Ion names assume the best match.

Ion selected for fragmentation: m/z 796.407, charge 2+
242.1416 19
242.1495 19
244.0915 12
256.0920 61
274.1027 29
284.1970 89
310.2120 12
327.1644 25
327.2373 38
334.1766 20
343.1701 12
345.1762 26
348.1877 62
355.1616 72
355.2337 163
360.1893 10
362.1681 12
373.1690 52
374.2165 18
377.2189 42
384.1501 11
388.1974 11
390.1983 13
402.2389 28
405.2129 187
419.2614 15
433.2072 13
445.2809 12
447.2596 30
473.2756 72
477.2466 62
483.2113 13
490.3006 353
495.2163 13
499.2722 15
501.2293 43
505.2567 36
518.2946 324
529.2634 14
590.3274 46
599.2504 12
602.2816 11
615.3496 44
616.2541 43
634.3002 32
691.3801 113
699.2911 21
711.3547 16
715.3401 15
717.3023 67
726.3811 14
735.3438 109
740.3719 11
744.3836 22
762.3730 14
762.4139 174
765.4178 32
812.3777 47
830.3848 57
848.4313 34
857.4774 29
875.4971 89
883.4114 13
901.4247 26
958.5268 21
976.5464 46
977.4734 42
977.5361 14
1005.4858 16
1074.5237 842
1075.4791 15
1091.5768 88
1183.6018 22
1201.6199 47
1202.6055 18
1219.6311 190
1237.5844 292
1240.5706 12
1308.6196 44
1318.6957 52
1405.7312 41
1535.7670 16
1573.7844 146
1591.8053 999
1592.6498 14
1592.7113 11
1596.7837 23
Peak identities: b3-H2O 256.0920; b3 274.1027; a4 345.1762; b4-H2O 355.1616; b4 373.1690; y4 477.2466; b5 501.2293; y5 590.3274; b6 616.2541; y6 691.3801; b7-H2O 699.2911; b7 717.3023; y7 762.4139; b8-H2O 812.3777; b8 830.3848; y8 875.4971; b9-H2O 883.4114; b9 901.4247; y9-H2O 958.5268; y9 976.5464; y10 1091.5768; y11-H2O 1201.6199; y11-NH3 1202.6055; y11 1219.6311; y12 1318.6957; y13 1405.7312
Rank 1: GESVQDTIATLQAMK
ID confidence: fairly high
Mods: none
Monoisotopic mass: 1590.7923 Da
Share of listed intensity explained: 25%
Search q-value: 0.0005
Protein's organism: Akkermansia muciniphila
Another precursor seems to contribute: LGIAYPEITEMQAR [z=2] - b3 284.1970; b4 355.2337; y3 374.2165; y4 505.2567; b5 518.2946; b6 615.3496; y6 735.3438; y7 848.4313; b8 857.4774; y8 977.4734; y9 1074.5237; y10 1237.5844; y11 1308.6196

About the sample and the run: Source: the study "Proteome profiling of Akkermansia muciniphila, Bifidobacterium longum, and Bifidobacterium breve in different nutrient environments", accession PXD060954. The sample was obtained from Akkermansia muciniphila ATCC BAA-835. Sample conditions: strain: ATCC BAA-835; treatment: monoculture; medium: BHI base medium; material: cell pellet; time: 24 h. Peptides were produced with trypsin as the protease. Spectra from timsTOF Pro.